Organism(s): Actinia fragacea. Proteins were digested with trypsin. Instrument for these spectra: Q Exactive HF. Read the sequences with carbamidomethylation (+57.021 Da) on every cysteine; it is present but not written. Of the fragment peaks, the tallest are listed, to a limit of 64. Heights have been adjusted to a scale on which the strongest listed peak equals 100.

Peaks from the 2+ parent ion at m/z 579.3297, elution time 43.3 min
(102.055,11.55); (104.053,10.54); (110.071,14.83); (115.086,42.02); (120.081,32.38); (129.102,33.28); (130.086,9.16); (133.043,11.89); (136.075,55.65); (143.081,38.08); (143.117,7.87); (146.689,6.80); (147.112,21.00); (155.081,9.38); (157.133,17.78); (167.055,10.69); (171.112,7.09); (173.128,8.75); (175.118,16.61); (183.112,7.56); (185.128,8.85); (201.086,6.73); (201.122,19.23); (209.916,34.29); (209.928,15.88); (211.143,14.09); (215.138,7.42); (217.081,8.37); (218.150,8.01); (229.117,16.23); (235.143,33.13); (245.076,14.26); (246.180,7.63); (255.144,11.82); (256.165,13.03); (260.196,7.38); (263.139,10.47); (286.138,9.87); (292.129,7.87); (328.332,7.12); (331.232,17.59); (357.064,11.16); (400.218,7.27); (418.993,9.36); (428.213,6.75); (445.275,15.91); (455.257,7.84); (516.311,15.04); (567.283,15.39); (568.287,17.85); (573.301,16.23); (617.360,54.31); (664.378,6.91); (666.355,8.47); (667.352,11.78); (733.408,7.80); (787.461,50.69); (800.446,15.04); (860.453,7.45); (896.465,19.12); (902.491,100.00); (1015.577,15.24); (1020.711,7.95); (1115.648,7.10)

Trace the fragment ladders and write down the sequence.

Precursor: m/z 579.3297; charge: 2+; neutral mass: 1156.645 Da.

Starting from water plus a proton (19.018), the y series reads from the C-terminus:
y1 147.112: +128.094 = K
y2 218.150: +71.038 = A
y3 331.232: +113.082 = L/I
y4 445.275: +114.043 = N
y5 516.311: +71.036 = A
y6 617.360: +101.049 = T
y8 787.461: +170.101 = a gap that fits A + V, or G + L/I (order open)
y9 902.491: +115.030 = D
y10 1015.577: +113.086 = L/I
What is left from the last y ion to MH+: 142.08 = possibly A + A

We read the b series from the N-terminus, starting from a proton (1.007):
b2 143.081: +142.074 = possibly A + A
b3 256.165: +113.084 = L/I
b5 428.213: +172.048 = a gap that fits D + G (order open)

From b 428.213, y 787.461 and the neutral mass: 57.01 = G
From b 428.213, y 617.360 and the neutral mass: 113.09 = L/I

Putting the steps together: <gap 142.074>LDGLTANLAK. This is not a full sequence. Leu and Ile weigh the same, so both are written L.

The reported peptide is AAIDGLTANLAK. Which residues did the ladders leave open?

142.074 Da is AA, whose residues add up to 142.074.
Total: 1156.645 Da calculated, 1156.645 Da from the precursor.

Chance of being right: 0.99
Assigned peaks: 115.086 = a2, 129.102 = y1-H2O, 130.086 = y1-NH3, 143.081 = b2, 147.112 = y1, 201.122 = y2-NH3, 218.150 = y2, 256.165 = b3, 286.138 = int IDG, 331.232 = y3, 400.218 = a5, 428.213 = b5, 445.275 = y4, 516.311 = y5, 617.360 = y6, 787.461 = y8, 902.491 = y9, 1015.577 = y10